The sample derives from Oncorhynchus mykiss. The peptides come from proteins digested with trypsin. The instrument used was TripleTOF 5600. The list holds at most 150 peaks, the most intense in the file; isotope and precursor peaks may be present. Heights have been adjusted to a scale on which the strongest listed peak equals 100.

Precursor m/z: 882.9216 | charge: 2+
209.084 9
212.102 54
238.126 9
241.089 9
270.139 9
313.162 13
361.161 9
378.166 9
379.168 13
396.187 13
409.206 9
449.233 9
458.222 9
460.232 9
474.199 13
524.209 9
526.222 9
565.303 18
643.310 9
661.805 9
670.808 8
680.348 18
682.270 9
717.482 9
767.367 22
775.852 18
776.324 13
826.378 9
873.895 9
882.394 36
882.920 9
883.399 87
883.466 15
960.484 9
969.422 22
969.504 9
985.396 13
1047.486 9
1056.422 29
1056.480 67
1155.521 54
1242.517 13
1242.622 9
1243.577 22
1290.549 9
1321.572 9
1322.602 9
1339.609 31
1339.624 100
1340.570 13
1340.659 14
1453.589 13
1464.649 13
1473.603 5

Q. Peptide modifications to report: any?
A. No, none.

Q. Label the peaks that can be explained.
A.
396.187  int(PNPS)
409.206  b4-NH3
458.222  int(PSVSS)
565.303  y4
767.367  y6
775.852  y14++
826.378  y15++
882.920  p++
969.422  y8
1155.521  y10
1339.609  y12

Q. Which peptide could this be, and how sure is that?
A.
1. LTPNPSVSSDSDVQYR, probability 0.99

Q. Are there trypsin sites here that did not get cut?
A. Zero missed sites.

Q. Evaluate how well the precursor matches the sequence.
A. Against the calculated m/z of 882.9236, the error is -2.2 ppm.